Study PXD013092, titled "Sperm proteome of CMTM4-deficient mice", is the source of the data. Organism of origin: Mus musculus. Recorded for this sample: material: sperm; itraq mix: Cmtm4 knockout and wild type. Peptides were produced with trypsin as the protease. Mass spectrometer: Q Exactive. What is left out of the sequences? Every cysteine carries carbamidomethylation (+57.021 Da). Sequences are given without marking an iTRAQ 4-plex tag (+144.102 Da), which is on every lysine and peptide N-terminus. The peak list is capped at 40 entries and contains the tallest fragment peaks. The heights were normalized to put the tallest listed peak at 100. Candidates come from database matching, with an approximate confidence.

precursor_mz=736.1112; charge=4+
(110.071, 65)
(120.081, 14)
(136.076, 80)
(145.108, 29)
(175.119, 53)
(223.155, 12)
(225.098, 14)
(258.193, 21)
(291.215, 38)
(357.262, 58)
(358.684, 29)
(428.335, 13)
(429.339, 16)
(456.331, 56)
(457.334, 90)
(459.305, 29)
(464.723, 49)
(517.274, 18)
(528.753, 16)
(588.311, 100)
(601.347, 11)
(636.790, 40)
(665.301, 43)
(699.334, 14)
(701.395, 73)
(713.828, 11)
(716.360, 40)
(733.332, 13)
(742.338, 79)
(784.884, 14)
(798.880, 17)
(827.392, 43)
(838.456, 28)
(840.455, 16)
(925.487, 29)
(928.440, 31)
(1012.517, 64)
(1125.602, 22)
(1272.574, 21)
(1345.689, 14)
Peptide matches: {"NWRDPDQTDGPGLGYLSSHIANVER": "99%"}
Chemical formula: C124[13C]3H193N38[15N]O42; Calculated mass: 2940.4236 Da; Intensity explained: 73%; Bond coverage: 17 of 24; From protein: Gelsolin (Gsn, P13020); Position in protein: 393-417; Taxon: Mus musculus; Precursor neutral mass: 2940.416 Da
Fragment assignments:
(110.071, 65) (Imm-H)
(120.081, 14) (?)
(136.076, 80) (Imm-Y)
(145.108, 29) (cleaved tag)
(175.119, 53) (y1)
(223.155, 12) (?)
(225.098, 14) (internal-SH)
(258.193, 21) (?)
(291.215, 38) (?)
(357.262, 58) (?)
(358.684, 29) (b4++)
(428.335, 13) (?)
(429.339, 16) (?)
(456.331, 56) (?)
(457.334, 90) (?)
(459.305, 29) (?)
(464.723, 49) (b6++)
(517.274, 18) (y4)
(528.753, 16) (b7++)
(588.311, 100) (y5)
(601.347, 11) (?)
(636.790, 40) (b9++)
(665.301, 43) (b10++)
(699.334, 14) (b4-NH3)
(701.395, 73) (y6)
(713.828, 11) (b11++)
(716.360, 40) (b4)
(733.332, 13) (b12-H2O++)
(742.338, 79) (b12++)
(784.884, 14) (?)
(798.880, 17) (b13++)
(827.392, 43) (b14++)
(838.456, 28) (y7)
(840.455, 16) (?)
(925.487, 29) (y8)
(928.440, 31) (b6)
(1012.517, 64) (y9)
(1125.602, 22) (y10)
(1272.574, 21) (b9)
(1345.689, 14) (y12)